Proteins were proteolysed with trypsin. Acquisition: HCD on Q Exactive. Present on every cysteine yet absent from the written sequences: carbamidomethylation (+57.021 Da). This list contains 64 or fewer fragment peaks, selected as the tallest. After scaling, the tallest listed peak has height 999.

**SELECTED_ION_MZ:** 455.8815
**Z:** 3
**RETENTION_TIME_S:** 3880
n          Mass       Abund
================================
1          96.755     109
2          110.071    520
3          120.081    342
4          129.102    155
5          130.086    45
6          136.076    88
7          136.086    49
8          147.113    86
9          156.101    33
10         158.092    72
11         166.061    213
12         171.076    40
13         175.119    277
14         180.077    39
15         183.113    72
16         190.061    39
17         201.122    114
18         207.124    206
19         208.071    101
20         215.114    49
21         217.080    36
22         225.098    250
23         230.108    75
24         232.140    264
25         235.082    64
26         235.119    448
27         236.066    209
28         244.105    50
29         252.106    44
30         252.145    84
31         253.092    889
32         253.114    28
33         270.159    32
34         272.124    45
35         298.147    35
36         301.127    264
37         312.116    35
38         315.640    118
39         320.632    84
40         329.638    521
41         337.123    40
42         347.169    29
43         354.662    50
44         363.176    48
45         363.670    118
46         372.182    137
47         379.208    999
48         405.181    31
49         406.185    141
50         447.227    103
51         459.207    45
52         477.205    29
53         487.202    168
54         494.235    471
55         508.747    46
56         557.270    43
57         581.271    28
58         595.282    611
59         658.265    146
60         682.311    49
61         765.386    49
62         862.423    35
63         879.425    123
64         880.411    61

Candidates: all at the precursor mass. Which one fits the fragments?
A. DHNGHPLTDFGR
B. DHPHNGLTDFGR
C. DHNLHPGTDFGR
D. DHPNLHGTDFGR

Selected: B, DHPHNGLTDFGR.

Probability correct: 99%
What each peak is:
* 175.119 = y1
* 232.140 = y2
* 379.208 = y3
* 494.235 = y4
* 595.282 = y5
* 298.147 = y5^2
* 765.386 = y7
* 879.425 = y8
* 508.747 = y9^2
* 557.270 = y10^2
* 253.092 = b2
* 487.202 = b4
* 244.105 = b4^2
* 301.127 = b5^2
* 658.265 = b6
* 329.638 = b6^2
* 158.092 = y1-NH3
* 215.114 = y2-NH3
* 477.205 = y4-NH3
* 235.082 = b2-H2O
* 320.632 = b6-H2O^2
* 225.098 = a2
* 459.207 = a4
* 207.124 = internal-HP-CO
* 217.080 = internal-TD
* 235.119 = internal-HP
* 252.106 = internal-HN
* 406.185 = internal-PHNG
* 110.071 = imm. H
* 120.081 = imm. F